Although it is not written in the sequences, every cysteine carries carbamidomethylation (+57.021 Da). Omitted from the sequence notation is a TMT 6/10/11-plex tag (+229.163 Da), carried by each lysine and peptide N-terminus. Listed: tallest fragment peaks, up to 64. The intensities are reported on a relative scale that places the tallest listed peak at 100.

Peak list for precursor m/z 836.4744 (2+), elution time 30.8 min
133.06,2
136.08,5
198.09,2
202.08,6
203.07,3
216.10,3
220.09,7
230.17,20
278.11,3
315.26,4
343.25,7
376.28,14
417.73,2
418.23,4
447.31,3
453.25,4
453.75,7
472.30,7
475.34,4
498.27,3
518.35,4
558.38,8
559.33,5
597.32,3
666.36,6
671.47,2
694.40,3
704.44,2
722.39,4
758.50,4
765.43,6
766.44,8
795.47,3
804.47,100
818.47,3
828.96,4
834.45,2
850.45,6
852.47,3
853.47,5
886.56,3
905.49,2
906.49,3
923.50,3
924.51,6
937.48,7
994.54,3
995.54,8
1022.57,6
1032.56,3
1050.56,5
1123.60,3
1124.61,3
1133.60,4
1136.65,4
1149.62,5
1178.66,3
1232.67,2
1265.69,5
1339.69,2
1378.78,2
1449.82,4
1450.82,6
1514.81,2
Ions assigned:
m/z 376.28: y1
m/z 475.34: y2
m/z 343.25: b1
m/z 472.30: b2
m/z 559.33: b3
m/z 722.39: b4
m/z 850.45: b5
m/z 937.48: b6
m/z 1050.56: b7
m/z 558.38: y3-CH4SO
m/z 671.47: y4-CH4SO
m/z 758.50: y5-CH4SO
m/z 886.56: y6-CH4SO
m/z 1136.65: y8-CH4SO
m/z 1265.69: y9-CH4SO
m/z 1032.56: b7-H2O
m/z 1133.60: b8-CH4SO
m/z 1232.67: b9-CH4SO
m/z 315.26: a1
m/z 694.40: a4
m/z 1022.57: a7
m/z 804.47: precursor-CH4SO(2+)
m/z 198.09: int QS-H2O
m/z 216.10: int QS
m/z 136.08: immonium Y
m/z 230.17: whole tag
Hits:
1) IESYQSIM[Oxidation]VK	0.99
Modified residues: oxidation on M8; Monoisotopic mass: 1670.9319 Da; Precursor error: +1.4 ppm; Explained intensity: 61%; Backbone bonds with an ion: 9 of 9; Protein: Dipeptidyl-peptidase (EU348_11795, A0A411DN70); Protein positions: 162-171; Observed mass: 1670.934 Da; Order taken from the database: none

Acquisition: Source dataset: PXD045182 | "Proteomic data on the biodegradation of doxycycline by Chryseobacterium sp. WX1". Sample organism: Chryseobacterium sp. P567. Recorded for this sample: strain: WX1; material: cells; time: 24 h; medium: doxycycline degradation medium. Proteins were proteolysed with trypsin. For these measurements the instrument was Orbitrap Exploris 480 and fragmentation was done by HCD.